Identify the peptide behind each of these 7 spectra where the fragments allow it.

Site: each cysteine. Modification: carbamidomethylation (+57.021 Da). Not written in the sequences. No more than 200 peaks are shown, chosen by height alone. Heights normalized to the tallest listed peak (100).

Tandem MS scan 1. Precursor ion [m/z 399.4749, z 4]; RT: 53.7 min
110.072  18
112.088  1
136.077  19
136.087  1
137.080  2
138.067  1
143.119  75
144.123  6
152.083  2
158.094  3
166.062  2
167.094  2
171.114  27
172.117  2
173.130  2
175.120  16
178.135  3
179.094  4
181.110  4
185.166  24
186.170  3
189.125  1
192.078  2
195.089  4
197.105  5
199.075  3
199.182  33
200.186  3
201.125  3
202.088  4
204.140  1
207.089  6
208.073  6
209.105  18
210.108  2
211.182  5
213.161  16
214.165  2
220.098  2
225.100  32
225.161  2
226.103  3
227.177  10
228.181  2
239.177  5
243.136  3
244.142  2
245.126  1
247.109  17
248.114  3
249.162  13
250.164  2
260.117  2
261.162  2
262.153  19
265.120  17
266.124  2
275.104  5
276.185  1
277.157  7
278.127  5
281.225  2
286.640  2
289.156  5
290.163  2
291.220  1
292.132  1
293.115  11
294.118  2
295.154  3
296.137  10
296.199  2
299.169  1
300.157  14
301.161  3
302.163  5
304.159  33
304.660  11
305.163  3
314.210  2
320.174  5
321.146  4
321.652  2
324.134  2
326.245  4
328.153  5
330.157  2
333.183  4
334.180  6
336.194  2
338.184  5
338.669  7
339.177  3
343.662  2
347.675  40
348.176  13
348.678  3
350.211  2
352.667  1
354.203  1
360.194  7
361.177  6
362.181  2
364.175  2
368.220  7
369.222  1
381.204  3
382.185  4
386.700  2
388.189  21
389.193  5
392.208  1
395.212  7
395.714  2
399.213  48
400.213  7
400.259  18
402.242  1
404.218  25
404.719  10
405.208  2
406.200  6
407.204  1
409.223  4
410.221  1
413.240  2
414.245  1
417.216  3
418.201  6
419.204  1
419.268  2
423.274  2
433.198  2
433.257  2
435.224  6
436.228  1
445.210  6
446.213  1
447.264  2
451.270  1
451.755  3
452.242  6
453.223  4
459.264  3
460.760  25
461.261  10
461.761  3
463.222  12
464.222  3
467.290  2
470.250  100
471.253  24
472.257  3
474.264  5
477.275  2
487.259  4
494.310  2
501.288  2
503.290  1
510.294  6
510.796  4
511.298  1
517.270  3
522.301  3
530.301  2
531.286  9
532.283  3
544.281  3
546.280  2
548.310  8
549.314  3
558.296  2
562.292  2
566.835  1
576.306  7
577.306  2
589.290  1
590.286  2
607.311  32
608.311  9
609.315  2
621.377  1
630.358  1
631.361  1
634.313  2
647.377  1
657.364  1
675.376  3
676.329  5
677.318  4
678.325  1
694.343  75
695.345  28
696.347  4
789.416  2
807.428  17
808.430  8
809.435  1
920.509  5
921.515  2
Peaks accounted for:
ion	m/z
y1	175.120
y2	262.153
y4	470.250
y5	607.311
y5(2+)	304.159
y6	694.343
y6(2+)	347.675
y7	807.428
y7(2+)	404.218
y8	920.509
y8(2+)	460.760
y9(2+)	510.294
y10(2+)	566.835
b2	171.114
b3	300.157
b4	463.222
b5	576.306
b6	675.376
b13(3+)	474.264
y1-NH3	158.094
y2-H2O	244.142
y2-NH3	245.126
y3-H2O	381.204
y3-NH3	382.185
y4-H2O	452.242
y4-NH3	453.223
y5-NH3	590.286
y5-H2O(2+)	295.154
y6-H2O	676.329
y6-NH3	677.318
y6-H2O(2+)	338.669
y7-H2O	789.416
y8-H2O(2+)	451.755
y9-H2O(2+)	501.288
b4-H2O	445.210
b5-H2O	558.296
b6-H2O	657.364
a2	143.119
a4	435.224
a5	548.310
a6	647.377
int LS-CO	173.130
int HA-CO	181.110
int LV-CO	185.166
int SH-CO	197.105
int LL-CO	199.182
int LS	201.125
int SH-H2O	207.089
int HA	209.105
int LV	213.161
int SH	225.100
int LL	227.177
int LQ(deam)	243.136
int YL-CO	249.162
int Q(deam)Y-CO	265.120
int YL	277.157
int SHA-H2O	278.127
int Q(deam)Y	293.115
int SHA	296.137
int LLS-H2O	296.199
int LLS	314.210
int LSH-H2O	320.174
int LVL	326.245
int LSH	338.184
int LQ(deam)Y	406.200
int LSHA	409.223
int SHAH	433.198
int LLSH	451.270
H immonium	110.072
R-NH3 immonium	112.088
Y immonium	136.077
Y immonium isotope	137.080
a2 isotope	144.123
b2 isotope	172.117
int LV-CO isotope	186.170
int LL-CO isotope	200.186
int HA isotope	210.108
int LV isotope	214.165
int SH isotope	226.103
int LL isotope	228.181
int YL-CO isotope	250.164
int Q(deam)Y-CO isotope	266.124
int Q(deam)Y isotope	294.118
b3 isotope	301.161
y5(2+) isotope	304.660
y5(2+) 2nd isotope	305.163
y6(2+) isotope	348.176
y6(2+) 2nd isotope	348.678
y7(2+) isotope	404.719
int LQ(deam)Y isotope	407.204
a4 isotope	436.228
b4-H2O isotope	446.213
y8(2+) isotope	461.261
y8(2+) 2nd isotope	461.761
b4 isotope	464.222
y4 isotope	471.253
y4 2nd isotope	472.257
y9(2+) isotope	510.796
y9(2+) 2nd isotope	511.298
a5 isotope	549.314
b5 isotope	577.306
y5 isotope	608.311
y5 2nd isotope	609.315
y6-NH3 isotope	678.325
y6 isotope	695.345
y6 2nd isotope	696.347
y7 isotope	808.430
y7 2nd isotope	809.435
y8 isotope	921.515
Peptide call: GLQ(deam)YLVLLSHAHSR
Est. probability: 99%
Precursor error: +4.9 ppm
Share of listed intensity explained: 76%
Protein: Zinc finger protein 692 (ZNF692, Q9BU19)

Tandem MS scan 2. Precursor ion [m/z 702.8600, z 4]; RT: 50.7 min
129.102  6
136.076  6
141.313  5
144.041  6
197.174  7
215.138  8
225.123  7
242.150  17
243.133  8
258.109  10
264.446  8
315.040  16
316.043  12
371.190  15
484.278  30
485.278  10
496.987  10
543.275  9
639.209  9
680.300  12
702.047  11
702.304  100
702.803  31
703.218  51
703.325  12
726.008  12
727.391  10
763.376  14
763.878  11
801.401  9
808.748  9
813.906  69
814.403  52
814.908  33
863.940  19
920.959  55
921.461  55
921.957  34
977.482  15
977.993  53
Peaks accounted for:
ion	m/z
y12(2+)	763.376
y13(2+)	813.906
y15(2+)	920.959
y16(2+)	977.482
b2	242.150
b3	371.190
b4	484.278
b2-NH3	225.123
int EI-CO	215.138
int EI	243.133
int QE	258.109
Y immonium	136.076
b4 isotope	485.278
y12(2+) isotope	763.878
y13(2+) isotope	814.403
y13(2+) 2nd isotope	814.908
y15(2+) isotope	921.461
y15(2+) 2nd isotope	921.957
Peptide call: IQEIIEQ(deam)LDVTTSEYEKEKLNER
Est. probability: 75%
Could also be: IQEIIEQLDVTTSEYEKEKLNER isolated at M+1, 15%
Protein: 60 kDa heat shock protein, mitochondrial (HSPD1, P10809)

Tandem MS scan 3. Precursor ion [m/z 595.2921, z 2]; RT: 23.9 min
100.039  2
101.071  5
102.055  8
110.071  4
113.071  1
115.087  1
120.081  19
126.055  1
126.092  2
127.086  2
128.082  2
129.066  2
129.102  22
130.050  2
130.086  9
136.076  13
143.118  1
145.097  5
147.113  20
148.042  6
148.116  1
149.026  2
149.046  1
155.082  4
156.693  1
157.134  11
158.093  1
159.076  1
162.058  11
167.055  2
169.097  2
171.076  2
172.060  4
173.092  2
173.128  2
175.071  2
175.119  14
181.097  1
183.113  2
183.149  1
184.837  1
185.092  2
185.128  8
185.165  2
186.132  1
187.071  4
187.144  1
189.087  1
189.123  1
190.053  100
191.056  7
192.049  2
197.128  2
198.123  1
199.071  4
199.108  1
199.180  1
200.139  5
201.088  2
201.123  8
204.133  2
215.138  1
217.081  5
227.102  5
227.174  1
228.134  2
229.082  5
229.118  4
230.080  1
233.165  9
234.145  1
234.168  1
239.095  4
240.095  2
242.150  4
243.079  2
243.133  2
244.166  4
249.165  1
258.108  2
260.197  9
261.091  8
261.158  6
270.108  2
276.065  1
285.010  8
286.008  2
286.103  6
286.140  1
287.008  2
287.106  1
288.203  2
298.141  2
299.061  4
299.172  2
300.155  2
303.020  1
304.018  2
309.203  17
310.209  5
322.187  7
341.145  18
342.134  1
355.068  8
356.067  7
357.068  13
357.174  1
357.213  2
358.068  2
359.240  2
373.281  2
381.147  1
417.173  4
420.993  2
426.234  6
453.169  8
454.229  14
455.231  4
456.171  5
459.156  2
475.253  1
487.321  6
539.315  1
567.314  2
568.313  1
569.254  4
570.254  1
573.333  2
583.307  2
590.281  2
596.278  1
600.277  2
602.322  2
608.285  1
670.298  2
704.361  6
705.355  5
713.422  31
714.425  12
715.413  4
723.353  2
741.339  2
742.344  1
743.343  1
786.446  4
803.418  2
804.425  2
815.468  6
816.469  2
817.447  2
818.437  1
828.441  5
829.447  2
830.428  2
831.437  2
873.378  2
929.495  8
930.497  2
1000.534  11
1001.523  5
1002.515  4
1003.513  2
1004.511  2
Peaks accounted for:
ion	m/z
y1	147.113
y2	260.197
y3	373.281
y4	487.321
y6	713.422
y6(2+)	357.213
y7	828.441
y8	929.495
y9	1000.534
b1	190.053
b2	261.091
y1-H2O	129.102
y1-NH3	130.086
b2-H2O	243.079
b3-CH4SO	298.141
b4-H2O	459.156
a1	162.058
int PEN	341.145
int ENI	357.174
int PENI	454.229
int DPEN	456.171
int PENII	567.314
E immonium	102.055
y1 isotope	148.116
b1 isotope	191.056
int PENI isotope	455.231
int PENII isotope	568.313
y6 isotope	714.425
y7 isotope	829.447
y8 isotope	930.497
Peptide call: (ac)-M(ox)ATDPENIIK
Est. probability: 99%
Precursor error: +0.0 ppm
Share of listed intensity explained: 43%
Protein: Synaptophysin (SYP, P08247)

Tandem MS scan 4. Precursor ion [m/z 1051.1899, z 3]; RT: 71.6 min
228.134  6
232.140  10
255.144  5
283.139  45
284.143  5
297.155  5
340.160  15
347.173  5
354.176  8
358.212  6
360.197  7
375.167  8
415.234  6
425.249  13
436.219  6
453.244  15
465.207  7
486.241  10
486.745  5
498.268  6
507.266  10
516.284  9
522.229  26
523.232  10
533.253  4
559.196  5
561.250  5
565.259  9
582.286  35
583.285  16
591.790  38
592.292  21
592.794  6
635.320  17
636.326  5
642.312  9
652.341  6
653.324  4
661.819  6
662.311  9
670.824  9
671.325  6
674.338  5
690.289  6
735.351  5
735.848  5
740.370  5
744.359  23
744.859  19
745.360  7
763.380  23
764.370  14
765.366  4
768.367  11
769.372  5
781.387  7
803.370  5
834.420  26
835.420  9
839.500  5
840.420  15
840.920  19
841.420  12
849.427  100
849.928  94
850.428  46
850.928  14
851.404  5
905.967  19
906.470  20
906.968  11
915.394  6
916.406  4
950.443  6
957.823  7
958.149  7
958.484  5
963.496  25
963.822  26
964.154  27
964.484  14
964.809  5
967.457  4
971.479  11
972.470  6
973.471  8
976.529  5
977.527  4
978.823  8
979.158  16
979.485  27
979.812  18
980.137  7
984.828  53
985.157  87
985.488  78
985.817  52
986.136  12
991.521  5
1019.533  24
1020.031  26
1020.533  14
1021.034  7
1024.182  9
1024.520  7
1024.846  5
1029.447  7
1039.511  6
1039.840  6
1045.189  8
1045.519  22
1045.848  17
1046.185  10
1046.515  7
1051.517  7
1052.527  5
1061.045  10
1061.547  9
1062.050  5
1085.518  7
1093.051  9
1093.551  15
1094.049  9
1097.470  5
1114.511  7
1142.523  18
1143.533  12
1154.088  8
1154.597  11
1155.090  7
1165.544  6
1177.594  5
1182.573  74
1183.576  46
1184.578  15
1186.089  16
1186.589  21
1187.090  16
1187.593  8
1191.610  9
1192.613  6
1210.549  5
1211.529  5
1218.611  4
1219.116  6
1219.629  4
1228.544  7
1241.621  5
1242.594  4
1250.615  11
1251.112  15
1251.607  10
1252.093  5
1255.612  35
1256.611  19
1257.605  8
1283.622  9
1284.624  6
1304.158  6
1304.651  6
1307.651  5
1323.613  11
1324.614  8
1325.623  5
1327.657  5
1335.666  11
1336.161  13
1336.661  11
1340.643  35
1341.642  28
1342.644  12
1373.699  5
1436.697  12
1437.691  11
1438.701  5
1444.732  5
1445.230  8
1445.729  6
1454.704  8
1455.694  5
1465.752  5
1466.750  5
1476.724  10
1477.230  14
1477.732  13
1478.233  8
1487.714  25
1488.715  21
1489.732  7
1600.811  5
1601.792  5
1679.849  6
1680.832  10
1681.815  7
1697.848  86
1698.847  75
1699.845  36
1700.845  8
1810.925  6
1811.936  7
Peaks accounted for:
ion	m/z
y2	232.140
y3	360.197
y4	507.266
y10	1182.573
y10(2+)	591.790
y11	1283.622
y11(2+)	642.312
y12	1340.643
y12(2+)	670.824
y13	1487.714
y13(2+)	744.359
y14	1600.811
y15	1697.848
y15(2+)	849.427
y16	1810.925
y16(2+)	905.967
y19(2+)	1019.533
y20(2+)	1093.051
y21(2+)	1186.089
y22(2+)	1250.615
y24(2+)	1335.666
y27(2+)	1476.724
y27(3+)	984.828
b3	297.155
b4	354.176
b7	652.341
b8	781.387
b9	967.457
b10	1114.511
b12	1228.544
b14	1454.704
y10-NH3	1165.544
y12-H2O(2+)	661.819
y12-NH3(2+)	662.311
y13-H2O(2+)	735.351
y15-H2O	1679.849
y15-NH3	1680.832
y15-H2O(2+)	840.420
y15-NH3(2+)	840.920
y21-CH4SO(2+)	1154.088
y21-NH3(2+)	1177.594
y22-CH4SO(2+)	1218.611
y22-H2O(2+)	1241.621
y27-CH4SO(2+)	1444.732
b5-NH3	465.207
b6-NH3	522.229
b7-NH3	635.320
b8-H2O	763.380
b8-NH3	764.370
b9-NH3	950.443
b10-NH3	1097.470
b12-H2O	1210.549
b12-NH3	1211.529
b13-H2O	1323.613
b14-H2O	1436.697
parent-H2O(3+)	1045.189
parent-NH3(3+)	1045.519
int GGI	228.134
int PGQ	283.139
int PGQG	340.160
int PIF	358.212
int M(ox)GGI	375.167
int PGQGL	453.244
int PGQGLE	582.286
int PGQ isotope	284.143
b6-NH3 isotope	523.232
int PGQGLE isotope	583.285
y10(2+) isotope	592.292
y10(2+) 2nd isotope	592.794
b7-NH3 isotope	636.326
y12(2+) isotope	671.325
y13-H2O(2+) isotope	735.848
y13(2+) isotope	744.859
y13(2+) 2nd isotope	745.360
b8-NH3 isotope	765.366
y15-NH3(2+) isotope	841.420
y15(2+) isotope	849.928
y15(2+) 2nd isotope	850.428
y15(2+) 3rd isotope	850.928
y16(2+) isotope	906.470
y16(2+) 2nd isotope	906.968
y27(3+) isotope	985.157
y27(3+) 2nd isotope	985.488
y27(3+) 3rd isotope	985.817
y19(2+) isotope	1020.031
y19(2+) 2nd isotope	1020.533
y19(2+) 3rd isotope	1021.034
parent-NH3(3+) isotope	1045.848
parent-NH3(3+) 2nd isotope	1046.185
parent-NH3(3+) 3rd isotope	1046.515
y20(2+) isotope	1093.551
y20(2+) 2nd isotope	1094.049
y21-CH4SO(2+) isotope	1154.597
y21-CH4SO(2+) 2nd isotope	1155.090
y10 isotope	1183.576
y10 2nd isotope	1184.578
y21(2+) isotope	1186.589
y21(2+) 2nd isotope	1187.090
y21(2+) 3rd isotope	1187.593
y22-CH4SO(2+) isotope	1219.116
y22(2+) isotope	1251.112
y22(2+) 2nd isotope	1251.607
y11 isotope	1284.624
b13-H2O isotope	1324.614
b13-H2O 2nd isotope	1325.623
y24(2+) isotope	1336.161
y24(2+) 2nd isotope	1336.661
y12 isotope	1341.642
y12 2nd isotope	1342.644
b14-H2O isotope	1437.691
b14-H2O 2nd isotope	1438.701
y27-CH4SO(2+) isotope	1445.230
y27-CH4SO(2+) 2nd isotope	1445.729
y27(2+) isotope	1477.230
y27(2+) 2nd isotope	1477.732
y27(2+) 3rd isotope	1478.233
y13 isotope	1488.715
y15 isotope	1698.847
y15 2nd isotope	1699.845
y15 3rd isotope	1700.845
y16 isotope	1811.936
Peptide call: QAPGQGLEWM(ox)GGIIPIFGTANYAQKFQGR
Est. probability: 90%
Precursor error: -7.3 ppm
Share of listed intensity explained: 75%

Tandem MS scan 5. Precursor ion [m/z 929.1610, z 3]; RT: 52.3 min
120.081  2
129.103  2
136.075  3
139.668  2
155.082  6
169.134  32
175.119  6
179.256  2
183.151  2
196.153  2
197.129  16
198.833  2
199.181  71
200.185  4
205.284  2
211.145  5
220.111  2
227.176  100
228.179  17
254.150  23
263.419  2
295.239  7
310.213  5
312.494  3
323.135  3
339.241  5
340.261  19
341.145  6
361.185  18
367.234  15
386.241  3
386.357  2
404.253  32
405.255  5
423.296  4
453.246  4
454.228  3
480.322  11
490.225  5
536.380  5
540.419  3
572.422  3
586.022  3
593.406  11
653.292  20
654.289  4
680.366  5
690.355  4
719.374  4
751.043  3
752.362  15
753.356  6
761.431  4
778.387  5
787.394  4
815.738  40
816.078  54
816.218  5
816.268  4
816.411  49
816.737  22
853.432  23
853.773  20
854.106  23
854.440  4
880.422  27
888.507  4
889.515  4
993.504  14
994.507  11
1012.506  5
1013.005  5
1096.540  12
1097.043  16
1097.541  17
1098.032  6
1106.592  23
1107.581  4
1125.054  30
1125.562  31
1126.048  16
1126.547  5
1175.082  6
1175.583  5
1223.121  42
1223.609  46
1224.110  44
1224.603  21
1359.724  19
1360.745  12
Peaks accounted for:
ion	m/z
y4	404.253
y8	888.507
y18(2+)	1012.506
y20(2+)	1096.540
y21(2+)	1125.054
y23(2+)	1223.121
b2	227.176
b3	340.261
b5	536.380
b6	593.406
y1-H2O	129.103
y4-H2O	386.241
a2	199.181
int GP	155.082
int PV-CO	169.134
int LP-CO	183.151
int PV	197.129
int LP	211.145
int PVG	254.150
int LPV	310.213
int LPVG	367.234
int ILPV	423.296
Y immonium	136.075
a2 isotope	200.185
b2 isotope	228.179
y4 isotope	405.255
y8 isotope	889.515
y18(2+) isotope	1013.005
y20(2+) isotope	1097.043
y20(2+) 2nd isotope	1097.541
y21(2+) isotope	1125.562
Peptide call: LILPVGPAGGNQMLEQYDKLQDGSIK isolated at M+1
Est. probability: 90%
Share of listed intensity explained: 45%
Protein: Protein-L-isoaspartate(D-aspartate) O-methyltransferase (PCMT1, P22061)

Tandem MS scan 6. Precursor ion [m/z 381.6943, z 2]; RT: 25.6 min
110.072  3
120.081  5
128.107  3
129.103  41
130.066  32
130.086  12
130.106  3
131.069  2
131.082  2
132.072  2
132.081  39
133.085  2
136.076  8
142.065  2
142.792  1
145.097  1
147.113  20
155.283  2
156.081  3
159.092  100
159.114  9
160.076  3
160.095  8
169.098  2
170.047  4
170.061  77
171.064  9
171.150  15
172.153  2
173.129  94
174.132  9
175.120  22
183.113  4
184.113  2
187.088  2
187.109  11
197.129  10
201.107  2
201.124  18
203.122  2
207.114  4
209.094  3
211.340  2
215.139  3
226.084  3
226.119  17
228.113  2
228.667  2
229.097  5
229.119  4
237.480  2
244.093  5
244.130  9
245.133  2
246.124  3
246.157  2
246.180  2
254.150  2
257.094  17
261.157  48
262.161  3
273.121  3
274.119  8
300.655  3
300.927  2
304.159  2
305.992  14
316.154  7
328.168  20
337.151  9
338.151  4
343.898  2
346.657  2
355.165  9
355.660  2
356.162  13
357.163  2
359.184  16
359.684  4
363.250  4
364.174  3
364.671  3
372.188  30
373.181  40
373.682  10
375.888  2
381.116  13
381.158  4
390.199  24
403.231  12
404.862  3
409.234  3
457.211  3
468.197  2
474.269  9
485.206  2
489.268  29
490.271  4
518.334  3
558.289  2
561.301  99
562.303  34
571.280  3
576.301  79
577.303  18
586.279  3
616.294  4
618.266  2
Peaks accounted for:
ion	m/z
y1	147.113
y2	261.157
y3	390.199
y4	489.268
y5	576.301
b2	274.119
y1-H2O	129.103
y1-NH3	130.086
y2-NH3	244.130
y3-H2O	372.188
y5-H2O	558.289
a2	246.124
int SVE	316.154
W immonium	159.092
y1-H2O isotope	130.106
W immonium isotope	160.095
y2-NH3 isotope	245.133
y2 isotope	262.161
y4 isotope	490.271
y5 isotope	577.303
Peptide call: WSVENK
Est. probability: 99%
Precursor error: +4.2 ppm
Share of listed intensity explained: 35%
Protein: Probable tRNA (uracil-O(2)-)-methyltransferase (TRMT44, Q8IYL2)

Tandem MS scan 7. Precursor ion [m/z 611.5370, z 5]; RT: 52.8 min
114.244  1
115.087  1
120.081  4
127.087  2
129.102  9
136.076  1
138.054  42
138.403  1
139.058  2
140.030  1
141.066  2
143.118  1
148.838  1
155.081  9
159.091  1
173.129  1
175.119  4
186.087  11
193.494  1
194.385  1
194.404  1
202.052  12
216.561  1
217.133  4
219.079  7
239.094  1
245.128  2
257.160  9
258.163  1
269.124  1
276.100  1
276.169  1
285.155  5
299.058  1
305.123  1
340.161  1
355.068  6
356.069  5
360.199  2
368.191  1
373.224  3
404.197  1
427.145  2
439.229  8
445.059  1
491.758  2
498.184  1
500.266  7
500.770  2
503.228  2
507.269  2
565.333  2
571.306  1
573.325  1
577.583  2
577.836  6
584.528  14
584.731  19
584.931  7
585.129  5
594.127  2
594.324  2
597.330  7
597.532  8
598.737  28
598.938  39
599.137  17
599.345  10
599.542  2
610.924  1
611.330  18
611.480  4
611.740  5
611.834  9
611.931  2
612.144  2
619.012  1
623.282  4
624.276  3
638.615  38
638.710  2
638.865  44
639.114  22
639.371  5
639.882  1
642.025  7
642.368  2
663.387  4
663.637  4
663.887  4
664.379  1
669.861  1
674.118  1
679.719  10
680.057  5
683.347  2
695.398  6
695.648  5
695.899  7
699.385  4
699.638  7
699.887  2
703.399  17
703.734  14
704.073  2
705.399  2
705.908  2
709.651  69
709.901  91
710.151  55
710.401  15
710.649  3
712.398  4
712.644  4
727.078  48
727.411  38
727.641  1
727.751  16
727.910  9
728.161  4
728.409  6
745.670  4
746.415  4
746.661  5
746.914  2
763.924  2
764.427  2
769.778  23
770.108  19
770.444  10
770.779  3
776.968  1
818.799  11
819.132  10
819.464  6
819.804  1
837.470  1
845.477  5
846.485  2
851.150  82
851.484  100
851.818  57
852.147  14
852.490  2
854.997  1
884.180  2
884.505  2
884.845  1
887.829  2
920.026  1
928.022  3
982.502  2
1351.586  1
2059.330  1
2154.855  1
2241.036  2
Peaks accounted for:
ion	m/z
y1	175.119
y8(2+)	500.266
y14(3+)	565.333
y16(3+)	642.025
y17(3+)	679.719
y18(3+)	703.399
y19(3+)	727.078
y20(3+)	769.778
y21(3+)	818.799
y22(3+)	851.150
y23(3+)	884.180
y27(5+)	597.330
b2	219.079
b3	276.100
b6	503.228
y8-NH3	982.502
y8-NH3(2+)	491.758
b2-CH4SO	155.081
b4-CH4SO	269.124
b5-CH4SO	340.161
b6-CH4SO	439.229
b8-CH4SO	683.347
parent-CH4SO(5+)	598.737
int GGA	186.087
int GGAV	285.155
int PFK	373.224
F immonium	120.081
y8(2+) isotope	500.770
y27(5+) isotope	597.532
parent-CH4SO(5+) isotope	598.938
parent-CH4SO(5+) 2nd isotope	599.137
y17(3+) isotope	680.057
y18(3+) isotope	703.734
y18(3+) 2nd isotope	704.073
y19(3+) isotope	727.411
y19(3+) 2nd isotope	727.751
y20(3+) isotope	770.108
y20(3+) 2nd isotope	770.444
y20(3+) 3rd isotope	770.779
y21(3+) isotope	819.132
y21(3+) 2nd isotope	819.464
y21(3+) 3rd isotope	819.804
y22(3+) isotope	851.484
y22(3+) 2nd isotope	851.818
y22(3+) 3rd isotope	852.147
Peptide call: AM(ox)GGAVPFKAALTERLALIQPSREQVQR
Est. probability: 90%
Precursor error: -3.9 ppm
Share of listed intensity explained: 48%
Protein: Phosphoserine phosphatase (PSPH, P78330)

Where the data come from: The specimen is from Homo sapiens. Protein digestion was performed with trypsin. Precursors were fragmented using HCD.